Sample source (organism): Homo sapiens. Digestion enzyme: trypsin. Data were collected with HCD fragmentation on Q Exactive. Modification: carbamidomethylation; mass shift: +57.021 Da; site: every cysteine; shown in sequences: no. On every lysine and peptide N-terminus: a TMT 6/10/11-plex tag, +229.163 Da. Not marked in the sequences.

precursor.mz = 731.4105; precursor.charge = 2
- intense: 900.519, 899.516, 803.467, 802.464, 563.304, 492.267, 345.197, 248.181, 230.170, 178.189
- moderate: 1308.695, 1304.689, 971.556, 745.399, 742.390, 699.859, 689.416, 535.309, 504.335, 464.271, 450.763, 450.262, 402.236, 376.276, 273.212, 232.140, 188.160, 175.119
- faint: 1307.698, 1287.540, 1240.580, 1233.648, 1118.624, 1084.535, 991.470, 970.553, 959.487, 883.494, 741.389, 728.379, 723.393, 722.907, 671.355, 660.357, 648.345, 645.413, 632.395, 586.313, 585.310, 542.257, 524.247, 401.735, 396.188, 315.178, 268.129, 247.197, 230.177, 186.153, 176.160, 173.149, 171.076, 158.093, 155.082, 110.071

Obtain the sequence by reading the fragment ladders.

The precursor ion (m/z 731.4105, charge 2+) has a neutral mass of 1460.806 Da.

The y ladder begins at 19.018 (water plus a proton) and is read from the C-terminus:
y1 376.276: +357.258 = K(+229.16)
y2 504.335: +128.059 = Q
y3 632.395: +128.060 = Q
y4 689.416: +57.021 = G
y5 802.464: +113.048 = P(+15.99)
y6 899.516: +97.052 = P
y7 970.553: +71.037 = A
From the final y ion to the whole peptide (MH+): 491.26 = a gap that fits D + F, or M + M, after taking off the terminal +229.16 (order open)

With a proton (1.007) as the starting point, the b ladder from the N-terminus reads:
b1 345.197: +344.190 = D with the terminal +229.16
b2 492.267: +147.070 = F
b3 563.304: +71.037 = A
b4 660.357: +97.053 = P

The matched peptide is DFAPP[+15.9949]GQQK, calculated mass 1460.803 Da.

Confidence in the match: 90%
Peak labels: 171.076 = P[+15.9949]G internal, 230.170 = tag ion, 268.129 = PP[+15.9949]G internal, 345.197 = b1, 376.276 = y1, 396.188 = PP[+15.9949]GQ internal, 401.735 = y5^2+, 450.262 = y6^2+, 464.271 = a2, 492.267 = b2, 504.335 = y2, 524.247 = PP[+15.9949]GQQ internal, 535.309 = a3, 563.304 = b3, 632.395 = y3, 660.357 = b4, 689.416 = y4, 802.464 = y5, 803.467 = y5 isotope, 899.516 = y6, 970.553 = y7